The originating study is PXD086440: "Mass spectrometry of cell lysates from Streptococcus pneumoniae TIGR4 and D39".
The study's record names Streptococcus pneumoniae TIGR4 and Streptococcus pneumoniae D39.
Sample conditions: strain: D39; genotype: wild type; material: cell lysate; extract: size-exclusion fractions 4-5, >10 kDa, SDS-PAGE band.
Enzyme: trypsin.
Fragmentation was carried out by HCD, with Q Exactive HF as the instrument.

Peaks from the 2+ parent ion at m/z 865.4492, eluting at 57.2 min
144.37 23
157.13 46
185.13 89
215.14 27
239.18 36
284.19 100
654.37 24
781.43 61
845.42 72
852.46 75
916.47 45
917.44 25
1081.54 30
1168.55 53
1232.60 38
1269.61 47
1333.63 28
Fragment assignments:
| m/z | ion |
|---|---|
| 284.19 | b(3)+ |
| 185.13 | b(2)+ |
| 845.42 | y(8)+ |
| 781.43 | y(8)-CH4SO+ |
| 1168.55 | b(13)-H2O+ |
| 157.13 | a(2)+ |
| 916.47 | y(9)+ |
| 1081.54 | y(12)-CH4SO+ |
| 1333.63 | y(14)+ |
Match: IAVLTSGGDAPGM(ox)NAAIR (very likely, 90%)
Calculated mass: 1728.8829 Da | Precursor error: +0.6 ppm | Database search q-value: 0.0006 | Species: Streptococcus pneumoniae | Precursor neutral mass: 1728.884 Da | Residues whose order the peaks leave open: I1-A2, T5-D9, P11-R18